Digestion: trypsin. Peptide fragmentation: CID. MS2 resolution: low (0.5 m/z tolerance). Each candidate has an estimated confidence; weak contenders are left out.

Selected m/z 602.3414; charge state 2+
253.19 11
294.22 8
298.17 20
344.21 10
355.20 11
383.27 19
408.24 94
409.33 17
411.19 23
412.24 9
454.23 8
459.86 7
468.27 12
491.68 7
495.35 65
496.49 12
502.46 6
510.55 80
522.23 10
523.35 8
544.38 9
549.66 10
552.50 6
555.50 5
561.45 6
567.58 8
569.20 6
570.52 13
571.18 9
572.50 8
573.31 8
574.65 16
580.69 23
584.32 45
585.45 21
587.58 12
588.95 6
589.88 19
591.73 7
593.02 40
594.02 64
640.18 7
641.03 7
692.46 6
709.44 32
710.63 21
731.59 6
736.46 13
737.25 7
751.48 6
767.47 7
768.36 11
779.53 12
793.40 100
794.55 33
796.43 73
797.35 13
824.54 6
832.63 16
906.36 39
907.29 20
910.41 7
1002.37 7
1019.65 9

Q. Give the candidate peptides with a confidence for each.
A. ALLLGQLSNM[Oxidation]K
Confidence in the match: almost certain

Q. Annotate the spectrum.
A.
- 294.22: y2
- 298.17: b3
- 383.27: a4
- 408.24: y3
- 409.33: y3+i
- 411.19: b4
- 412.24: b4+i
- 468.27: b5
- 495.35: y4
- 496.49: y4+i
- 510.55: y9(2+)
- 593.02: parent-H2O(2+)
- 692.46: b7-NH3
- 709.44: b7
- 736.46: y6
- 779.53: b8-NH3
- 793.40: y7
- 794.55: y7+i
- 796.43: b8
- 797.35: b8+i
- 906.36: y8
- 907.29: y8+i
- 910.41: b9
- 1002.37: y9-NH3
- 1019.65: y9

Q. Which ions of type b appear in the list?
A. b3, b4, b5, b7, b8 and b9.

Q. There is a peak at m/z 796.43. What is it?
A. Peak at m/z 796.43, assigned b8: the first 8 residues (ALLLGQLS), charge 1+.

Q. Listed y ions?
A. y2, y3, y4, y6, y7, y8 and y9.